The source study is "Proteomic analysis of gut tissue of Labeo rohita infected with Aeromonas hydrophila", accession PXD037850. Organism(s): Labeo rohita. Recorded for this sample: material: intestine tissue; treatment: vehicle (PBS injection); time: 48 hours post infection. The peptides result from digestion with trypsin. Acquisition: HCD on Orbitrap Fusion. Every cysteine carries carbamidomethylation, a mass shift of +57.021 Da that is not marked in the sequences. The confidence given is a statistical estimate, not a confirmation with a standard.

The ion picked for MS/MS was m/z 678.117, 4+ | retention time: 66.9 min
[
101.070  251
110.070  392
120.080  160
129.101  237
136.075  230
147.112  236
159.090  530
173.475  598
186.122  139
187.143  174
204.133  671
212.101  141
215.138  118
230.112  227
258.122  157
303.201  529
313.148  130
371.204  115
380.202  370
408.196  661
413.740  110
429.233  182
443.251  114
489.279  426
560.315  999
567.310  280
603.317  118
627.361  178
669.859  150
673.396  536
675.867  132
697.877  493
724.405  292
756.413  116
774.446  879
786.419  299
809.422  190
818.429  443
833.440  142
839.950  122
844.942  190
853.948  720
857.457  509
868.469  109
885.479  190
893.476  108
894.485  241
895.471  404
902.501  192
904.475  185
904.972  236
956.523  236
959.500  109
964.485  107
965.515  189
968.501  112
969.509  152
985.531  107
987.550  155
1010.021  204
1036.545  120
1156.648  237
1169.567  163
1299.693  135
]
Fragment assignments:
147.112 → y1
204.133 → y2
303.201 → y3
489.279 → y4
560.315 → y5
673.396 → y6
774.446 → y7
902.501 → y8
408.196 → b4
786.419 → b8
857.457 → b9
429.233 → b9²⁺
956.523 → b10
1156.648 → b12
697.877 → b14²⁺
818.429 → b17²⁺
853.948 → b18²⁺
904.475 → b19²⁺
603.317 → b19³⁺
968.501 → b20²⁺
129.101 → y1-H2O
186.122 → y2-H2O
885.479 → y8-NH3
809.422 → b17-H2O²⁺
844.942 → b18-H2O²⁺
895.471 → b19-H2O²⁺
959.500 → b20-H2O²⁺
1010.021 → b21-H2O²⁺
380.202 → a4
187.143 → int(TI-CO)
212.101 → int(TQ-H2O)
215.138 → int(TI)
230.112 → int(TQ)
258.122 → int(AW)
313.148 → int(PSGA)
371.204 → int(IAW)
101.070 → imm. Q
110.070 → imm. H
159.090 → imm. W
904.972 → b19²⁺ iso1
Top hit: AAQHPPALAVLSHTPSGATQTIAWVGK
Confidence in the match: high
Mods: none; Monoisotopic mass: 2708.4398 Da